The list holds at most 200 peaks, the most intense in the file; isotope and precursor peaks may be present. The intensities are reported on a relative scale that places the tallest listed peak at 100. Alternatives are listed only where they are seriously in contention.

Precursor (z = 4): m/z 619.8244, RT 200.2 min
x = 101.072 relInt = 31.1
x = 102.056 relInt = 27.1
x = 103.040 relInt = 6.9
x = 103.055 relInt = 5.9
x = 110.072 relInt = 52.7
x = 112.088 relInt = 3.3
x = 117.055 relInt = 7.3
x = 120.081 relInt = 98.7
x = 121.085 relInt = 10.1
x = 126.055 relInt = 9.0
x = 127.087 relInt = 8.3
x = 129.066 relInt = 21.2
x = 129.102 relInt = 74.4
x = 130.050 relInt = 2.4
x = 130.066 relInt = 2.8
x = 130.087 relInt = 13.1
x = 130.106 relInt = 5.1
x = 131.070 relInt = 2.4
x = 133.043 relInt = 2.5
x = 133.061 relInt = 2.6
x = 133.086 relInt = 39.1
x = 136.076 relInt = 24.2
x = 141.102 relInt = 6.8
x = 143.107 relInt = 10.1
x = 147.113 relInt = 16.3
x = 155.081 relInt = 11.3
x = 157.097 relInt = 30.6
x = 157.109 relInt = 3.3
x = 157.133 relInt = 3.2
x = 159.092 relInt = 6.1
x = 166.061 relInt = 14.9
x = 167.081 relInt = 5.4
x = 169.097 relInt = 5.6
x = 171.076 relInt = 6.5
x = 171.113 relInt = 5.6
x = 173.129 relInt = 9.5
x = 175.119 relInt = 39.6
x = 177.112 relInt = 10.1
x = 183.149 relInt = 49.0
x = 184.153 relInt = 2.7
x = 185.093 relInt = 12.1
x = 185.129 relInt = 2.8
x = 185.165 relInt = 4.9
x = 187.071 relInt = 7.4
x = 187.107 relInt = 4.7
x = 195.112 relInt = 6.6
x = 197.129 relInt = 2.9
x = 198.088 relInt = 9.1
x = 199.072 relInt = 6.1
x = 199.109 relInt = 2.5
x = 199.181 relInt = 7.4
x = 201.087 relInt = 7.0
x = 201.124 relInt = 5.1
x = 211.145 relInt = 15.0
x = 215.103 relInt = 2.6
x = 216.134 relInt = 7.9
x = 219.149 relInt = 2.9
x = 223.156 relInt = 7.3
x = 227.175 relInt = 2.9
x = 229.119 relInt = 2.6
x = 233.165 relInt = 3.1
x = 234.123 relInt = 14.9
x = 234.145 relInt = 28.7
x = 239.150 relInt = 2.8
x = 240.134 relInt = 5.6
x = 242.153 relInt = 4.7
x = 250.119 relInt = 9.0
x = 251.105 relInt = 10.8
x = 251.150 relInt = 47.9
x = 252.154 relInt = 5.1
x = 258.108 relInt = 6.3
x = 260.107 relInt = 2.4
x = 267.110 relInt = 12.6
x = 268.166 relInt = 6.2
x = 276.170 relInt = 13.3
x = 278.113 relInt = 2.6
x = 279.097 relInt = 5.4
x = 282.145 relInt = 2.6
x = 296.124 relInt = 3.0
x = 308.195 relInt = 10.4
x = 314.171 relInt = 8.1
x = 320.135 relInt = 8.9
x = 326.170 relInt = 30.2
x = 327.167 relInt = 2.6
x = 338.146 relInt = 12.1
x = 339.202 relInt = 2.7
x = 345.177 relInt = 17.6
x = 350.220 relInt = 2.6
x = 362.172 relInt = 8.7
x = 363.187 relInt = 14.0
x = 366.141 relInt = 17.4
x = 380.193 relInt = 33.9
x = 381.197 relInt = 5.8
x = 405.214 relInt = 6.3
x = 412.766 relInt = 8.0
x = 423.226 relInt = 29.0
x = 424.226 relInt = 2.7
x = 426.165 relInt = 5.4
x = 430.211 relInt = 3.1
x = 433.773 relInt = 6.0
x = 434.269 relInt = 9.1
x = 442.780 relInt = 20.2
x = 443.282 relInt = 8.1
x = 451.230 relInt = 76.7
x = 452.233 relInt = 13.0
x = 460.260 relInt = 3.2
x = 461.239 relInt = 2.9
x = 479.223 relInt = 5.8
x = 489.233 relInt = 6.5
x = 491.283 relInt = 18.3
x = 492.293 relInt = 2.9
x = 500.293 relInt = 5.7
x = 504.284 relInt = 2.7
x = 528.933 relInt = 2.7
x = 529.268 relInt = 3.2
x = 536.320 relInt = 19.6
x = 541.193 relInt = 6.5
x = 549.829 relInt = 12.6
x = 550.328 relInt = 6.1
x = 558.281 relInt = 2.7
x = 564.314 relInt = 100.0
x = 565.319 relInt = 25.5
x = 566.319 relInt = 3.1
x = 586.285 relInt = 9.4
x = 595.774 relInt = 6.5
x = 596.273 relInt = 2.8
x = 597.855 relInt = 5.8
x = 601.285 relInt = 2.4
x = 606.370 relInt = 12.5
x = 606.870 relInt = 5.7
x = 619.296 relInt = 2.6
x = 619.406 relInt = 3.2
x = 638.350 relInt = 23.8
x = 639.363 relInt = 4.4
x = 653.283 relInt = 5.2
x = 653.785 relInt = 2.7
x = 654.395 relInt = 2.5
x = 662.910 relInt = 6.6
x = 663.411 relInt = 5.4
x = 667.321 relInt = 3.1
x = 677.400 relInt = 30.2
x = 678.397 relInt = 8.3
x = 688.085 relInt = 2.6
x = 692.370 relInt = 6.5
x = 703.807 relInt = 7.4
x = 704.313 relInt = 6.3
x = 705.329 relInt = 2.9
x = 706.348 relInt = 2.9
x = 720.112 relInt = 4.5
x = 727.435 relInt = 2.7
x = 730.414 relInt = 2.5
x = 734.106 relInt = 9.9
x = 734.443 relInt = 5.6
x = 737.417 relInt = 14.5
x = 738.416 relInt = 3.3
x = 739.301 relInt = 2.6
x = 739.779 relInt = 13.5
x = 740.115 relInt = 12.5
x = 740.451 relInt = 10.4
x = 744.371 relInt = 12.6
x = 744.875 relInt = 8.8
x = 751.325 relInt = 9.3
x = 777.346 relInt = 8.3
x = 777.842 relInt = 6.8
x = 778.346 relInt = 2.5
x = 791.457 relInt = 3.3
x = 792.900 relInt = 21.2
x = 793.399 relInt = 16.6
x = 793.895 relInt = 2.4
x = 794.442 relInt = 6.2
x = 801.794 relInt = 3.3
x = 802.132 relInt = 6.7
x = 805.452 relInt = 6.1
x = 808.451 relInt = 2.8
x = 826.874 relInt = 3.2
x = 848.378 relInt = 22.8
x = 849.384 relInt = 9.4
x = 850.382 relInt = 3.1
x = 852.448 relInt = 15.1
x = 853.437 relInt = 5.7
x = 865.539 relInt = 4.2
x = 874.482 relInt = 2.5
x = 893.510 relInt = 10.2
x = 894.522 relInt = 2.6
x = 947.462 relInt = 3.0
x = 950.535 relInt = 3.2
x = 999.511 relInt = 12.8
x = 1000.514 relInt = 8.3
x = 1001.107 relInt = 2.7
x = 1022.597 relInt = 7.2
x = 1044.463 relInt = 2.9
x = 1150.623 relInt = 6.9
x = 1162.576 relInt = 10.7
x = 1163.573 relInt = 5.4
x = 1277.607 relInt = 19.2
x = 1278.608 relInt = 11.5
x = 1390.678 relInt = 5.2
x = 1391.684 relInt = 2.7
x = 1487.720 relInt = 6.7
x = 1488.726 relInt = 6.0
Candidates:
* IHEAIIQSPPIDYFDVFKESK 0.99
Modified residues: none
Molecular formula: C116H174N26O34
Precursor mass error: -0.0 ppm
Share of listed intensity explained: 64%
Protein's organism: Homo sapiens
Precursor neutral mass: 2475.268 Da
Residues whose order the peaks leave open: I1-H2
Fragment matches: 564.314: b5, 120.081: immonium F, 451.230: b4, 129.102: y1-H2O, 110.072: immonium H, 183.149: int PI-CO, 251.150: b2, 380.193: b3, 101.072: immonium Q, 157.097: int SP-CO, 326.170: int PID, 677.400: b6, 423.226: int PPID, 234.145: y2, 102.056: immonium E, 565.319: b5 isotope, 136.076: immonium Y, 638.350: y5, 792.900: y13++, 536.320: a5, 1277.607: y10, 491.283: y4, 345.177: y3-H2O, 793.399: y13++ isotope, 147.113: y1, 852.448: y7, 211.145: int PI, 737.417: y6, 363.187: y3, 276.170: int FK, 130.087: y1-NH3, 452.233: b4 isotope, 999.511: y8, 267.110: int HE, 744.371: y12++, 338.146: int HEA, 185.093: int SP, 1278.608: y10 isotope, 251.105: int DY-CO, 1162.576: y9, 308.195: int PPI, 121.085: immonium F isotope, 586.285: int PPIDY, 751.325: int PIDYFD, 320.135: int HEA-H2O, 744.875: y12++ isotope, 362.172: int FDV, 1000.514: y8 isotope, 678.397: b6 isotope, 314.171: int EAI, 216.134: y2-H2O, 199.181: int II-CO, 223.156: a2, 201.087: int EA, 195.112: int PP, 489.233: int PIDY, 541.193: int DYFD, 405.214: int FKE, 805.452: b7, 381.197: b3 isotope, 1163.573: y9 isotope, 426.165: int DYF, 167.081: int SP-H2O, 279.097: int DY, 1390.678: y11, 252.154: b2 isotope, 201.124: int ID-CO, 187.107: int DV-CO, 738.416: y6 isotope, 157.133: int AI-CO, 529.268: y13+++ isotope, 566.319: b5 2nd isotope, 227.175: int II, 185.129: int AI, 339.202: b6++, 184.153: int PI-CO isotope, 504.284: int VFKE, 528.933: y13+++, 424.226: int PPID isotope, 1391.684: y11 isotope, 215.103: int DV, 229.119: int ID, 282.145: int SPP, 874.482: b8-H2O, 793.895: y13++ 2nd isotope

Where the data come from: This sample is of Homo sapiens origin. Conditions of this sample: material: peripheral blood mononuclear cells; treatment: inflammatory stimulation; extract: cytoplasmic protein fraction; method: Q Exactive, shotgun LC-MS/MS. Enzyme used for proteolysis: trypsin. The technique used to fragment the peptides was HCD.